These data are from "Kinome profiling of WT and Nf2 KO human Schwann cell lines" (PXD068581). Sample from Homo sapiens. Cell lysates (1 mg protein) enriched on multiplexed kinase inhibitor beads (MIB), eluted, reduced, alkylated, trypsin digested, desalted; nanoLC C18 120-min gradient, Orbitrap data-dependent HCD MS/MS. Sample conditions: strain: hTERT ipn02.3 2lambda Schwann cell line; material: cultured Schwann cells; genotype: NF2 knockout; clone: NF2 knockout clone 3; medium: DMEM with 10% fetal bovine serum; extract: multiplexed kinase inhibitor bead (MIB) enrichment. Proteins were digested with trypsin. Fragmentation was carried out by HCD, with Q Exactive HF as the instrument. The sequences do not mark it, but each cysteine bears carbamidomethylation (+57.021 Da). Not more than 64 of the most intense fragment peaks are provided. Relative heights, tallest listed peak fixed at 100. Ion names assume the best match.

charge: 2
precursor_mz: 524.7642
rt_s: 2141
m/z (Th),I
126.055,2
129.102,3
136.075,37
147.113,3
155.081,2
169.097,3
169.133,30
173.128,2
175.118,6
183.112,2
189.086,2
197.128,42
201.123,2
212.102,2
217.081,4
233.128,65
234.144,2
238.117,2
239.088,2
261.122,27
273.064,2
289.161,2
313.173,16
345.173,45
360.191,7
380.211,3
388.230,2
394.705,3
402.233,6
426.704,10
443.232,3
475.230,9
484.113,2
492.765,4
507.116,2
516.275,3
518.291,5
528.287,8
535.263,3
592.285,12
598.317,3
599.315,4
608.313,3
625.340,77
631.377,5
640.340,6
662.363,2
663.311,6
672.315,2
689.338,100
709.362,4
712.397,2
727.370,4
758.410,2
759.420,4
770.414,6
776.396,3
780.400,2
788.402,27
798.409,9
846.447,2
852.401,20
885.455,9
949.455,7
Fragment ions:
Imm-Y 136.08
internal PG 155.08
a2 169.13
y1 175.12
b2 197.13
internal PY-CO 233.13
internal PY 261.12
y2 289.16
y6-CH4SO++ 313.17
y6++ 345.17
b3 360.19
y3 388.23
y7-CH4SO++ 394.71
y7++ 426.70
y8-CH4SO++ 443.23
y8++ 475.23
p-CH4SO++ 492.77
y5-CH4SO 528.29
y4 535.26
y5 592.29
y6-CH4SO 625.34
y6-NH3 672.32
y6 689.34
y7-CH4SO 788.40
y7 852.40
y8-CH4SO 885.46
y8 949.46
Leading candidate: VPYPGM(ox)VNR
Match confidence: 0.99
Modifications: oxidation on M6
Calculated monoisotopic mass: 1047.5172 Da
Mass error: -3.1 ppm
Intensity explained: 83%
Bonds covered: 8 of 8
Neutral mass: 1047.514 Da
Order not fixed by the main ion series: none